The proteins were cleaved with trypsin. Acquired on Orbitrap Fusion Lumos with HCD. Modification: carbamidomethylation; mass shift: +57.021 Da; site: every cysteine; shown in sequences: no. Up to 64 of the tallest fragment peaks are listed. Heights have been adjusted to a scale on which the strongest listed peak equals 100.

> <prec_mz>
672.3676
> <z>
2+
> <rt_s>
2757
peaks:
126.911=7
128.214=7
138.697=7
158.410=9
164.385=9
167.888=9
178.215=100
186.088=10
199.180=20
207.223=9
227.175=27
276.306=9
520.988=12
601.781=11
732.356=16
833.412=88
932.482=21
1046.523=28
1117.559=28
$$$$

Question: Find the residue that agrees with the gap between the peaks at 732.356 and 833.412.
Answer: The step is 101.056; threonine (T) has residue mass 101.048 and matches it.

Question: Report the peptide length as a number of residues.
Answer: The peptide is 11 residues long.

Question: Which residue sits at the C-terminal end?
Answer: That is arginine (R).

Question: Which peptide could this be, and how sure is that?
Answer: ILANVTEDAK(+114.04)R, confident

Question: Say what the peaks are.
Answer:
- 732.356: y5
- 833.412: y6
- 932.482: y7
- 1046.523: y8
- 1117.559: y9
- 227.175: b2
- 199.180: a2
- 186.088: int. AN